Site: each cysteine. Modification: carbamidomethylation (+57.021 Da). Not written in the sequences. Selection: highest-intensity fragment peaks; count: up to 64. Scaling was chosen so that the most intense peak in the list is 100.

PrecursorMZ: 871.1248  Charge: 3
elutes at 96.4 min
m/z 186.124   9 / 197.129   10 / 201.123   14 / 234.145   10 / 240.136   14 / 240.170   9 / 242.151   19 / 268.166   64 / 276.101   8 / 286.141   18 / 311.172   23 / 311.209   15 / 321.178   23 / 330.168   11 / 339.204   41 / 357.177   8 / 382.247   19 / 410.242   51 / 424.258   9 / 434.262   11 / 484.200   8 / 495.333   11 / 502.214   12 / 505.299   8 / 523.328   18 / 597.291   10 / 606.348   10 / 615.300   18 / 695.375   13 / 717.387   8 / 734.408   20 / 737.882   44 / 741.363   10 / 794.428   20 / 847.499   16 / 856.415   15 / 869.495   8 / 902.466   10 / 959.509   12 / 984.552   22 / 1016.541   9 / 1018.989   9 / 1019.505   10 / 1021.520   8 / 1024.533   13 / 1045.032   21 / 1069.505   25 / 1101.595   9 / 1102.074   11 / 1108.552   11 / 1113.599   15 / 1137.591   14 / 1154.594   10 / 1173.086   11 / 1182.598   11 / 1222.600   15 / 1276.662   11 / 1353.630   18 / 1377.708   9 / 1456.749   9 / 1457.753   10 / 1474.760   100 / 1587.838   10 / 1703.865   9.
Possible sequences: {"PAVAALGDLTDLPTYEHIQTALSSK": "99%"}
Modified residues: none | Theoretical neutral mass: 2610.3541 Da | Mass error: -0.6 ppm | Protein match: Mitochondrial-processing peptidase subunit alpha (PMPCA, Q10713) | Location: 489-513 | Organism: Homo sapiens
Interpreted peaks: {"y(13)": 1474.76, "b(3)": 268.17, "b(5)": 410.24, "y(13)^2": 737.88, "b(4)": 339.20, "y(3)": 321.18, "y(9)": 984.55, "y(19)^2": 1045.03, "y(14)^2": 794.43, "y(7)": 734.41, "IQ internal": 242.15, "a(5)": 382.25, "b(6)": 523.33, "LGD internal": 286.14, "y(8)": 847.50, "y(10)": 1113.60, "a(4)": 311.21, "b(22)-17^2": 1137.59, "LS internal": 201.12, "b(11)": 1024.53, "b(8)": 695.38, "y(4)": 434.26, "a(6)": 495.33, "y(11)": 1276.66, "DLT internal": 330.17, "y(14)": 1587.84, "y(13)-18+i": 1457.75, "y(16)^2": 902.47, "y(2)": 234.15, "y(6)": 606.35, "PTYEHI internal": 741.36, "y(12)": 1377.71, "a(3)": 240.17, "y(13)-18": 1456.75, "y(5)": 505.30, "y(7)-17": 717.39, "ALGD internal": 357.18}

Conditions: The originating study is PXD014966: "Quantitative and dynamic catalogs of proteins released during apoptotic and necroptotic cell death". This sample is of Homo sapiens origin. The study maps proteins released by human myeloid cells undergoing TNF-induced apoptosis or necroptosis using label-free proteomics in time-course experiments. These runs are total proteomes of cells treated with vehicle, a caspase inhibitor, or TNF plus a SMAC mimetic for 1 to 7 hours. Experimental condition: treatment: vehicle (DMSO); time: 7 h; method: label-free. The protease used was trypsin. Fragmentation used: HCD.